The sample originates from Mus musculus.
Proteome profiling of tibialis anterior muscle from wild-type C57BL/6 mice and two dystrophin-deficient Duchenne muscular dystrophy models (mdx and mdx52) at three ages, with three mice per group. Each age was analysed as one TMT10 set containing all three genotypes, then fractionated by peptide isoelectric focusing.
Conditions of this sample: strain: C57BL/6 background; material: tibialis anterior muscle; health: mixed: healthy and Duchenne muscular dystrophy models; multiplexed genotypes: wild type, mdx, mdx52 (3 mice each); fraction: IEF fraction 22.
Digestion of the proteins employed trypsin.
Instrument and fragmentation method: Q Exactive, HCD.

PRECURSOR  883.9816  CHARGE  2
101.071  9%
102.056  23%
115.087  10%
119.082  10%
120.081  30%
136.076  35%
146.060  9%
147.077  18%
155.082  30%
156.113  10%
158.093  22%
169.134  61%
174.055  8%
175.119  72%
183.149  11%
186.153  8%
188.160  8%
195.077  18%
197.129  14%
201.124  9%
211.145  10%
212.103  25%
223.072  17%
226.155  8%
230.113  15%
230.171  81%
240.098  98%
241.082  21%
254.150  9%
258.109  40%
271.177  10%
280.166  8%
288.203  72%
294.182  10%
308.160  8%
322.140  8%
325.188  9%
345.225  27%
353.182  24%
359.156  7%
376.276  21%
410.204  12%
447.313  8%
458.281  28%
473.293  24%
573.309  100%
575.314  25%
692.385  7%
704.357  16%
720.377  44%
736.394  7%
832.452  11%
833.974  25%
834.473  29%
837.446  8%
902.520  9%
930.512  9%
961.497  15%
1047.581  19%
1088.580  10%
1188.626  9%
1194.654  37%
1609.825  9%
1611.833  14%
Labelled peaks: 102.056 is imm. E; 120.081 is imm. F; 136.076 is imm. Y; 158.093 is y_1-NH3; 175.119 is y_1; 230.171 is whole tag; 271.177 is y_2-NH3; 288.203 is y_2; 322.140 is TGY internal; 458.281 is b_1; 573.309 is b_2; 692.385 is a_3; 720.377 is b_3; 736.394 is y_6; 837.446 is y_7; 902.520 is a_5; 930.512 is b_5; 1047.581 is y_9; 1088.580 is b_7; 1194.654 is y_10
Top candidate: [+229.1629]-K[+100.0160]DFPLTGYVELR (prob. 90%)
Theoretical neutral mass: 1765.9453 Da; Explained intensity: 45%; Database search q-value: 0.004; Protein match: NADH dehydrogenase [ubiquinone] iron-sulfur protein 3, mitochondrial (Ndufs3, Q9DCT2); Taxon: Mus musculus; Observed mass: 1765.949 Da; Residues whose order the peaks leave open: P4-L5, Y8-E10